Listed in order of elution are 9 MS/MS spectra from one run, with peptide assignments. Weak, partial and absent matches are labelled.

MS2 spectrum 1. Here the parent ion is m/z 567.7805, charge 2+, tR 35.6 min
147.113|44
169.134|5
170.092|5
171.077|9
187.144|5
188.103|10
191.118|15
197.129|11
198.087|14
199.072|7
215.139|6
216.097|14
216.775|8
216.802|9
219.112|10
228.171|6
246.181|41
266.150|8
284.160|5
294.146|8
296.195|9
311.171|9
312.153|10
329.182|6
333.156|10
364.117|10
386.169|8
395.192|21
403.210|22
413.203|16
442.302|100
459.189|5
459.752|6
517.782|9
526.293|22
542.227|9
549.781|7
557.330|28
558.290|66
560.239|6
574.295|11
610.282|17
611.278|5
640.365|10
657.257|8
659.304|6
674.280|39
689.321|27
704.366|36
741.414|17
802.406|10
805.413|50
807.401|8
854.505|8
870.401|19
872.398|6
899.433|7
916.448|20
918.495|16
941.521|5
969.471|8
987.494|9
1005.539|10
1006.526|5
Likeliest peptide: FANLN[Deamidated]EQAAR
Chance of being right: 80%
Peak labels:
147.113|44 "?"
169.134|5 "?"
170.092|5 "?"
171.077|9 "?"
187.144|5 "?"
188.103|10 "?"
191.118|15 "a2"
197.129|11 "?"
198.087|14 "?"
199.072|7 "?"
215.139|6 "?"
216.097|14 "?"
216.775|8 "?"
216.802|9 "?"
219.112|10 "b2"
228.171|6 "?"
246.181|41 "?"
266.150|8 "?"
284.160|5 "?"
294.146|8 "?"
296.195|9 "?"
311.171|9 "?"
312.153|10 "?"
329.182|6 "?"
333.156|10 "b3"
364.117|10 "?"
386.169|8 "?"
395.192|21 "?"
403.210|22 "?"
413.203|16 "?"
442.302|100 "?"
459.189|5 "?"
459.752|6 "?"
517.782|9 "?"
526.293|22 "?"
542.227|9 "?"
549.781|7 "?"
557.330|28 "?"
558.290|66 "?"
560.239|6 "?"
574.295|11 "y5"
610.282|17 "?"
611.278|5 "?"
640.365|10 "?"
657.257|8 "?"
659.304|6 "?"
674.280|39 "?"
689.321|27 "y6"
704.366|36 "?"
741.414|17 "?"
802.406|10 "y7"
805.413|50 "?"
807.401|8 "?"
854.505|8 "?"
870.401|19 "?"
872.398|6 "?"
899.433|7 "?"
916.448|20 "y8"
918.495|16 "?"
941.521|5 "?"
969.471|8 "y9-H2O"
987.494|9 "y9"
1005.539|10 "?"
1006.526|5 "?"

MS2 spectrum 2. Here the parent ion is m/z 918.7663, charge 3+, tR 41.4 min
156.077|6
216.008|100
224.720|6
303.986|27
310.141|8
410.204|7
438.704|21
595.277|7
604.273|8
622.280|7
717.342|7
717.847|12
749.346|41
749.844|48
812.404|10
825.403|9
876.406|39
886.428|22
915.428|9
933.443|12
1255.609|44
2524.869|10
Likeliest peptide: HATPGPSPTSPPQPPDPSQPPP[Oxidation]GPMQH picked at isotope +2
Chance of being right: 40%
Other possibilities: HATPGPSPTSPPQPPDPSQPPPGPM[Oxidation]QH picked at isotope +2 (prob. 10%)
Same sequence; the site is what is uncertain.
Peak labels (first sequence):
156.077|6 "y1"
216.008|100 "?"
224.720|6 "?"
303.986|27 "?"
310.141|8 "int(PPD)"
410.204|7 "int(SPPQ)"
438.704|21 "y8++"
595.277|7 "?"
604.273|8 "?"
622.280|7 "int(PPDPSQ)"
717.342|7 "?"
717.847|12 "?"
749.346|41 "y14++"
749.844|48 "y14++ M+1"
812.404|10 "?"
825.403|9 "?"
876.406|39 "y8"
886.428|22 "?"
915.428|9 "b10-H2O"
933.443|12 "b10"
1255.609|44 "b13"
2524.869|10 "?"

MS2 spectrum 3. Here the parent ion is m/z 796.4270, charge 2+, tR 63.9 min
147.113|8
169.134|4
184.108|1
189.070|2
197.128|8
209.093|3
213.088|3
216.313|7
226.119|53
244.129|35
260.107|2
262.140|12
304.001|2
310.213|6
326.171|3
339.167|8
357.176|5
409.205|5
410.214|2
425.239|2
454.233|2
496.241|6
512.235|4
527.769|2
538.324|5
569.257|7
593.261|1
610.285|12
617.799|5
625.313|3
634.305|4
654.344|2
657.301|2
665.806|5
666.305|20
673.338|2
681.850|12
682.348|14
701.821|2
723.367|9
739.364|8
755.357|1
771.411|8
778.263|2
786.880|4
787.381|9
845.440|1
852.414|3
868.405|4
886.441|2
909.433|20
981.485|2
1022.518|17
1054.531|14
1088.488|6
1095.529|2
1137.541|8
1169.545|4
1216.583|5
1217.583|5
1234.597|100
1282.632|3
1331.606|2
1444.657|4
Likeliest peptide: PVILDPADPTGNVAGR
Chance of being right: 70%
Peak labels:
147.113|8 "?"
169.134|4 "a2"
184.108|1 "?"
189.070|2 "?"
197.128|8 "b2"
209.093|3 "?"
213.088|3 "?"
216.313|7 "?"
226.119|53 "?"
244.129|35 "?"
260.107|2 "?"
262.140|12 "?"
304.001|2 "?"
310.213|6 "b3"
326.171|3 "?"
339.167|8 "?"
357.176|5 "?"
409.205|5 "?"
410.214|2 "?"
425.239|2 "?"
454.233|2 "?"
496.241|6 "?"
512.235|4 "?"
527.769|2 "y11++"
538.324|5 "b5"
569.257|7 "?"
593.261|1 "?"
610.285|12 "?"
617.799|5 "?"
625.313|3 "?"
634.305|4 "?"
654.344|2 "?"
657.301|2 "?"
665.806|5 "?"
666.305|20 "?"
673.338|2 "?"
681.850|12 "?"
682.348|14 "?"
701.821|2 "?"
723.367|9 "?"
739.364|8 "?"
755.357|1 "?"
771.411|8 "y8"
778.263|2 "?"
786.880|4 "?"
787.381|9 "?"
845.440|1 "?"
852.414|3 "?"
868.405|4 "?"
886.441|2 "y9"
909.433|20 "?"
981.485|2 "?"
1022.518|17 "?"
1054.531|14 "y11"
1088.488|6 "?"
1095.529|2 "?"
1137.541|8 "?"
1169.545|4 "y12"
1216.583|5 "?"
1217.583|5 "?"
1234.597|100 "?"
1282.632|3 "y13"
1331.606|2 "?"
1444.657|4 "?"

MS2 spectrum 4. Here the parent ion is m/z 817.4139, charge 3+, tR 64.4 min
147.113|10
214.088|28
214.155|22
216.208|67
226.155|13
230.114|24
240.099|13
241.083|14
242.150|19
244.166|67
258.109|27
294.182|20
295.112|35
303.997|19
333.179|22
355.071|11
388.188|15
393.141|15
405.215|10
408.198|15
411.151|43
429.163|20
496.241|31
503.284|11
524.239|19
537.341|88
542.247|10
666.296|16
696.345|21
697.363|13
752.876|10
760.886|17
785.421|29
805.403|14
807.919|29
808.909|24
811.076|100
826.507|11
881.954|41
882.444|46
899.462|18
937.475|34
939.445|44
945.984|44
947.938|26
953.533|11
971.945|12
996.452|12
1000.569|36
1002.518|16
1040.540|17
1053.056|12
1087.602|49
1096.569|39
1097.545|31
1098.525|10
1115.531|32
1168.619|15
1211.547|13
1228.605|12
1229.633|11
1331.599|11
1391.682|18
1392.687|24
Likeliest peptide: QESTLQEIQSHGASSSLEPPVPK picked at isotope +1
Chance of being right: 99%
Modified residues: none
Chemical formula: C104H169N29O39
Bonds covered: 11 of 22
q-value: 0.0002
Source protein: Ankyrin 2 (ANK2, A0AAA9T728)
Order not fixed by the main ion series: Q1-E2, E7-I8, Q9-H11, G12-S14, S15-E18, P19-V21
Peak labels:
147.113|10 "y1"
214.088|28 "?"
214.155|22 "int(LQ-CO)"
216.208|67 "?"
226.155|13 "y2-H2O"
230.114|24 "a2"
240.099|13 "b2-H2O"
241.083|14 "b2-NH3"
242.150|19 "int(LQ)"
244.166|67 "y2"
258.109|27 "b2"
294.182|20 "int(PPV)"
295.112|35 "?"
303.997|19 "?"
333.179|22 "?"
355.071|11 "?"
388.188|15 "?"
393.141|15 "?"
405.215|10 "?"
408.198|15 "?"
411.151|43 "?"
429.163|20 "b4-NH3"
496.241|31 "?"
503.284|11 "?"
524.239|19 "?"
537.341|88 "y5"
542.247|10 "b5-NH3"
666.296|16 "?"
696.345|21 "?"
697.363|13 "?"
752.876|10 "?"
760.886|17 "y15++"
785.421|29 "?"
805.403|14 "?"
807.919|29 "?"
808.909|24 "y16-NH3++"
811.076|100 "parent-H2O+++"
826.507|11 "?"
881.954|41 "y17++"
882.444|46 "?"
899.462|18 "?"
937.475|34 "y18-NH3++"
939.445|44 "?"
945.984|44 "y18++"
947.938|26 "b18-H2O++"
953.533|11 "y9"
971.945|12 "?"
996.452|12 "?"
1000.569|36 "?"
1002.518|16 "y19++"
1040.540|17 "?"
1053.056|12 "y20++"
1087.602|49 "?"
1096.569|39 "y21++"
1097.545|31 "?"
1098.525|10 "?"
1115.531|32 "?"
1168.619|15 "y12"
1211.547|13 "?"
1228.605|12 "?"
1229.633|11 "?"
1331.599|11 "?"
1391.682|18 "?"
1392.687|24 "?"

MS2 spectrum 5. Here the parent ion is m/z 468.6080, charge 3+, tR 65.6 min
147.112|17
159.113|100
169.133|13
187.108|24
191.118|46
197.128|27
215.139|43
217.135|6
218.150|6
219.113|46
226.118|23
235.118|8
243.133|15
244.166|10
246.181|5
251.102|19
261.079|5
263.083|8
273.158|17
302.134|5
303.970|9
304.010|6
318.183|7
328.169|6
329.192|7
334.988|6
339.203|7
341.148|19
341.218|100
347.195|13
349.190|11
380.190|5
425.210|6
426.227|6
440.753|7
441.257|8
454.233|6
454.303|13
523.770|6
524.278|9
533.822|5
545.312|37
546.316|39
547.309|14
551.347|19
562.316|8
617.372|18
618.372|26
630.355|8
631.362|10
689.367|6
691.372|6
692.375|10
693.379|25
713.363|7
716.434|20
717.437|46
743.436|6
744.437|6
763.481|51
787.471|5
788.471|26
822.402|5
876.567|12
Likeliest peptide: SVDPQIPHLVAVK picked at isotope +1
Chance of being right: 99%
Modified residues: none
Chemical formula: C64H107N17O18
Bonds covered: 7 of 12
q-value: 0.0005
Source protein: non-specific serine/threonine protein kinase (TNIK, A0A3Q1M7Q2)
Order not fixed by the main ion series: S1-V2, P4-Q5, P7-V10
Peak labels:
147.112|17 "y1"
159.113|100 "y3++"
169.133|13 "?"
187.108|24 "b2"
191.118|46 "?"
197.128|27 "?"
215.139|43 "?"
217.135|6 "?"
218.150|6 "?"
219.113|46 "?"
226.118|23 "?"
235.118|8 "?"
243.133|15 "?"
244.166|10 "?"
246.181|5 "y2"
251.102|19 "?"
261.079|5 "?"
263.083|8 "?"
273.158|17 "?"
302.134|5 "b3"
303.970|9 "?"
304.010|6 "?"
318.183|7 "?"
328.169|6 "?"
329.192|7 "?"
334.988|6 "?"
339.203|7 "int(PQI)"
341.148|19 "int(DPQ)"
341.218|100 "?"
347.195|13 "?"
349.190|11 "?"
380.190|5 "?"
425.210|6 "?"
426.227|6 "?"
440.753|7 "?"
441.257|8 "?"
454.233|6 "?"
454.303|13 "?"
523.770|6 "?"
524.278|9 "?"
533.822|5 "?"
545.312|37 "?"
546.316|39 "?"
547.309|14 "?"
551.347|19 "y10++"
562.316|8 "?"
617.372|18 "int(PHLVAV)"
618.372|26 "int(PHLVAV) M+1"
630.355|8 "?"
631.362|10 "?"
689.367|6 "?"
691.372|6 "?"
692.375|10 "?"
693.379|25 "?"
713.363|7 "?"
716.434|20 "?"
717.437|46 "?"
743.436|6 "?"
744.437|6 "?"
763.481|51 "y7"
787.471|5 "?"
788.471|26 "?"
822.402|5 "?"
876.567|12 "y8"

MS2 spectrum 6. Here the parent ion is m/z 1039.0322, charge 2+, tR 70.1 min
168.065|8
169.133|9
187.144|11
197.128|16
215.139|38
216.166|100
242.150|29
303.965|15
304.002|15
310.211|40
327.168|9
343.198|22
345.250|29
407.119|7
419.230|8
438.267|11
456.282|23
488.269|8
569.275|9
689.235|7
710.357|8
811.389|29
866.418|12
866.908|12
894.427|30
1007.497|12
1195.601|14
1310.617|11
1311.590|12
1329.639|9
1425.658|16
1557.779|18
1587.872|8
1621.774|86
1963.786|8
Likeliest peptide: LTLQPVDN[Deamidated]STISLQM[Oxidation]GTNK
Chance of being right: 90%
Modified residues: deamidation on N8 and oxidation on M15
Chemical formula: C87H149N23O33S
Precursor mass error: +4.3 ppm
Bonds covered: 7 of 18
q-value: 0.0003
Order not fixed by the main ion series: L1-T2, L3-Q4, P5-V6, S9-I11, S12-M15, G16-K19
Peak labels:
168.065|8 "?"
169.133|9 "?"
187.144|11 "a2"
197.128|16 "b2-H2O"
215.139|38 "b2"
216.166|100 "?"
242.150|29 "int(LQ)"
303.965|15 "?"
304.002|15 "?"
310.211|40 "b3-H2O"
327.168|9 "?"
343.198|22 "int(TLQ)"
345.250|29 "?"
407.119|7 "?"
419.230|8 "y4"
438.267|11 "b4-H2O"
456.282|23 "b4"
488.269|8 "?"
569.275|9 "?"
689.235|7 "?"
710.357|8 "?"
811.389|29 "y15++"
866.418|12 "y16-H2O++"
866.908|12 "y16-NH3++"
894.427|30 "y8"
1007.497|12 "?"
1195.601|14 "y11"
1310.617|11 "y12"
1311.590|12 "?"
1329.639|9 "?"
1425.658|16 "y13"
1557.779|18 "y15-CH4SO"
1587.872|8 "?"
1621.774|86 "y15"
1963.786|8 "?"

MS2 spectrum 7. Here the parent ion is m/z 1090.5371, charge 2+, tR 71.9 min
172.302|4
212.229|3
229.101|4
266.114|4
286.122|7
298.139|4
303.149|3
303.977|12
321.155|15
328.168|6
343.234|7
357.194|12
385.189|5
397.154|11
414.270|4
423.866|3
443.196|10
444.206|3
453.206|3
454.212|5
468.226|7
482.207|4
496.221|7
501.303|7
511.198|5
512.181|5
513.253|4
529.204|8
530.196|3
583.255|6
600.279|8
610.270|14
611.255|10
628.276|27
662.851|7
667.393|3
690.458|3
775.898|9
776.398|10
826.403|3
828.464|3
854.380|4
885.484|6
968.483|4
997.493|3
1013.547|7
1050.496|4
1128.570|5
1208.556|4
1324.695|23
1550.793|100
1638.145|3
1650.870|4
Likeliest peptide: DQGPMVPEPVDQGPMVSAPVK picked at isotope +2
Chance of being right: 99%
Modified residues: none
Chemical formula: C94H152N24O31S2
Bonds covered: 10 of 20
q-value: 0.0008
Source protein: Microtubule associated protein 6 (MAP6, E1B919)
Order not fixed by the main ion series: D1-M5, P7-E8, P9-V10, P14-V16, P19-K21
Peak labels:
172.302|4 "?"
212.229|3 "?"
229.101|4 "int(PM)"
266.114|4 "?"
286.122|7 "int(GPM)"
298.139|4 "?"
303.149|3 "?"
303.977|12 "?"
321.155|15 "?"
328.168|6 "int(PMV)"
343.234|7 "y3"
357.194|12 "?"
385.189|5 "int(GPMV)"
397.154|11 "?"
414.270|4 "y4"
423.866|3 "?"
443.196|10 "?"
444.206|3 "?"
453.206|3 "?"
454.212|5 "?"
468.226|7 "?"
482.207|4 "?"
496.221|7 "?"
501.303|7 "y5"
511.198|5 "b5-H2O"
512.181|5 "b5-NH3"
513.253|4 "?"
529.204|8 "b5"
530.196|3 "?"
583.255|6 "?"
600.279|8 "a6"
610.270|14 "b6-H2O"
611.255|10 "b6-NH3"
628.276|27 "b6"
662.851|7 "y13++"
667.393|3 "?"
690.458|3 "?"
775.898|9 "y15++"
776.398|10 "y15++ M+1"
826.403|3 "?"
828.464|3 "y8"
854.380|4 "b8"
885.484|6 "y9"
968.483|4 "?"
997.493|3 "?"
1013.547|7 "y10"
1050.496|4 "b10"
1128.570|5 "y11"
1208.556|4 "?"
1324.695|23 "y13"
1550.793|100 "y15"
1638.145|3 "?"
1650.870|4 "?"

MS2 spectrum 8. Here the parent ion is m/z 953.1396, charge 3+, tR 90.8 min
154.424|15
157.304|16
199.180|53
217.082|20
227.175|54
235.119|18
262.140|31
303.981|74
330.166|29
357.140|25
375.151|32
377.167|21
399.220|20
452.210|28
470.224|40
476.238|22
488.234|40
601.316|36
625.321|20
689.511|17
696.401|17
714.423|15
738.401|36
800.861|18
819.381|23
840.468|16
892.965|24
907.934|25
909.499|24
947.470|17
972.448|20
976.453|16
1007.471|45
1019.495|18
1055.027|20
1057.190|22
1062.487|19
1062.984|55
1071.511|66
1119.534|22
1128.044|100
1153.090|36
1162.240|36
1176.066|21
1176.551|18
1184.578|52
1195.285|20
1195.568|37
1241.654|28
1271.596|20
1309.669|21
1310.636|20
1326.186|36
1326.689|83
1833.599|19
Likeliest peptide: GTSEILLQAETLAQEHDSLSQQVDDK picked at isotope +2
Chance of being right: 90%
Modified residues: none
Chemical formula: C119H195N33O48
Bonds covered: 11 of 25
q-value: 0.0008
Source protein: Dystonin (DST, A0AAA9SCC2)
Order not fixed by the main ion series: G1-E4, A9-E15, H16-D17, S18-L19, S20-Q22, D25-K26
Peak labels:
154.424|15 "?"
157.304|16 "?"
199.180|53 "int(IL-CO)"
217.082|20 "int(SE)"
227.175|54 "int(IL)"
235.119|18 "?"
262.140|31 "y2"
303.981|74 "?"
330.166|29 "int(SEI)"
357.140|25 "b4-H2O"
375.151|32 "b4"
377.167|21 "y3"
399.220|20 "?"
452.210|28 "?"
470.224|40 "b5-H2O"
476.238|22 "y4"
488.234|40 "b5"
601.316|36 "b6"
625.321|20 "?"
689.511|17 "?"
696.401|17 "b7-H2O"
714.423|15 "?"
738.401|36 "?"
800.861|18 "?"
819.381|23 "y7"
840.468|16 "?"
892.965|24 "?"
907.934|25 "?"
909.499|24 "?"
947.470|17 "?"
972.448|20 "?"
976.453|16 "?"
1007.471|45 "y18++"
1019.495|18 "y9"
1055.027|20 "?"
1057.190|22 "?"
1062.487|19 "y19-H2O++"
1062.984|55 "y19-NH3++"
1071.511|66 "y19++"
1119.534|22 "y20-NH3++"
1128.044|100 "y20++"
1153.090|36 "?"
1162.240|36 "?"
1176.066|21 "y21-NH3++"
1176.551|18 "?"
1184.578|52 "y21++"
1195.285|20 "?"
1195.568|37 "?"
1241.654|28 "?"
1271.596|20 "y11"
1309.669|21 "?"
1310.636|20 "?"
1326.186|36 "?"
1326.689|83 "?"
1833.599|19 "?"

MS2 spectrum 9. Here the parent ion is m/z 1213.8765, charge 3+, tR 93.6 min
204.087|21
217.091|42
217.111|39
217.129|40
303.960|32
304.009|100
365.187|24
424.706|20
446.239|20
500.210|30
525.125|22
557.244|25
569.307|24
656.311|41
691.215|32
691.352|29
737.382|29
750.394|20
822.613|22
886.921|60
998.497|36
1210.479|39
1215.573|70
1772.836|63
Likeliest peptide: C[Carbamidomethyl]WSSDTYNPVPGVMDGVPSANNYQGGFGTTLM[Oxidation]AK picked at isotope +2
Chance of being right: 60%
Peak labels:
204.087|21 "?"
217.091|42 "?"
217.111|39 "?"
217.129|40 "?"
303.960|32 "?"
304.009|100 "?"
365.187|24 "y3"
424.706|20 "?"
446.239|20 "?"
500.210|30 "?"
525.125|22 "?"
557.244|25 "?"
569.307|24 "?"
656.311|41 "?"
691.215|32 "?"
691.352|29 "?"
737.382|29 "y7"
750.394|20 "?"
822.613|22 "?"
886.921|60 "y17++"
998.497|36 "y10"
1210.479|39 "b10"
1215.573|70 "?"
1772.836|63 "y17"

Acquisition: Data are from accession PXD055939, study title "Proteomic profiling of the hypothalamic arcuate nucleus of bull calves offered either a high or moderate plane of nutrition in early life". The origin of the sample is Bos taurus. The study asks how a high versus moderate plane of nutrition from 2 to 12 weeks of age affects the proteome of the hypothalamic arcuate nucleus in dairy bull calves, in the context of earlier reproductive development. Arcuate nucleus tissue was collected at 12 weeks of age from calves in both diet groups and analysed by label-free proteomics, alongside miRNA and mRNA sequencing. Tissue homogenised with beads, protein extracted and digested with the PreOmics iST kit; peptides in 3% acetonitrile/0.1% formic acid analysed by label-free nanoLC-MS/MS on an M-Class UPLC coupled to a Q Exactive HF-X; MaxQuant/Andromeda search. Conditions of this sample: material: hypothalamic arcuate nucleus. Cleavage enzyme: trypsin. MS/MS fragmentation: HCD.